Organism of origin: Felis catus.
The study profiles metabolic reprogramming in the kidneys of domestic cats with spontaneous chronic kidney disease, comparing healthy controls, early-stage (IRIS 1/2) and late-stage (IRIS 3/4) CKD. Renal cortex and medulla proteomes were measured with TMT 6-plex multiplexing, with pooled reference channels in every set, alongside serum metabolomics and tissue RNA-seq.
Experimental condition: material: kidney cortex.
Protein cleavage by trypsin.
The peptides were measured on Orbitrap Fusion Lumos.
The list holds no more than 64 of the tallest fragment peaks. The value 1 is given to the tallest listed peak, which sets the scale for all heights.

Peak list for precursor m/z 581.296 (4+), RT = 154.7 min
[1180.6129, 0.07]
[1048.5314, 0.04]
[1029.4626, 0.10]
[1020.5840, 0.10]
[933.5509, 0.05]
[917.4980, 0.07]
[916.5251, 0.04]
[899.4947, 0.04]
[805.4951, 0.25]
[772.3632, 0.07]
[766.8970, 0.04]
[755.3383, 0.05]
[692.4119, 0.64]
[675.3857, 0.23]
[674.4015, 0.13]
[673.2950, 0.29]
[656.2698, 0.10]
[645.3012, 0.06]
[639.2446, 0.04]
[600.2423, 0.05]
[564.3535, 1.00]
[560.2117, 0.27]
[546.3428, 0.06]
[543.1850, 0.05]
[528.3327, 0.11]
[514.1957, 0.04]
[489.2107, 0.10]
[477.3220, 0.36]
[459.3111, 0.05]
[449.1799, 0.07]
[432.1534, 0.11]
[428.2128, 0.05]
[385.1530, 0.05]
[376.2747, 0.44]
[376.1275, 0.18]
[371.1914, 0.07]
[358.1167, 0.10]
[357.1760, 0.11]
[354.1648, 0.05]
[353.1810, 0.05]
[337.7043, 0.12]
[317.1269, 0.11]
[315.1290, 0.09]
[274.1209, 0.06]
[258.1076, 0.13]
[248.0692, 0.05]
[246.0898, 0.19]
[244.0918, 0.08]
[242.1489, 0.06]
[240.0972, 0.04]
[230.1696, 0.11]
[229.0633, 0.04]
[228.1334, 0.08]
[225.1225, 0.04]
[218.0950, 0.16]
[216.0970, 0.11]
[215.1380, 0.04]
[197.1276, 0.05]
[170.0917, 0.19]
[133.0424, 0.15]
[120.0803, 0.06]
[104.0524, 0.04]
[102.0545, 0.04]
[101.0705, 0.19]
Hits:
  NMADQIVQEIC(+57.02)SQIQSTK(+229.16) - very high
Share of listed intensity explained: 88%
Cleavages seen: 15 of 17
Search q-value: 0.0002
Taxon: Felis catus
Assignments: {"imm(Q)": 101.07, "imm(E)": 102.05, "imm(M)": 104.05, "imm(C(cam))": 133.04, "SQ internal": 216.10, "a2": 218.10, "VQ internal": 228.13, "b2-NH3": 229.06, "intact tag": 230.17, "QE-H2O internal": 240.10, "QI internal": 242.15, "DQ internal": 244.09, "b2": 246.09, "C(+57.02)S internal": 248.07, "QE internal": 258.11, "IC(+57.02) internal": 274.12, "ADQ internal": 315.13, "b3": 317.13, "y4-H2O++": 337.70, "QEI-H2O internal": 353.18, "DQI internal": 357.18, "C(+57.02)SQ-H2O internal": 358.12, "QEI internal": 371.19, "C(+57.02)SQ internal": 376.13, "y1": 376.27, "ADQI internal": 428.21, "b4": 432.15, "y2-H2O": 459.31, "y2": 477.32, "IC(+57.02)SQ internal": 489.21, "b5-NH3": 543.19, "y3-H2O": 546.34, "b5": 560.21, "y3": 564.35, "a6": 645.30, "b6-NH3": 656.27, "b6": 673.30, "y4-H2O": 674.40, "y4-NH3": 675.39, "y4": 692.41, "b7-NH3": 755.34, "y11-H2O++": 766.90, "b7": 772.36, "y5": 805.50, "y6-NH3": 916.53, "y6": 933.55, "y7": 1020.58, "b9": 1029.46, "y8": 1180.61}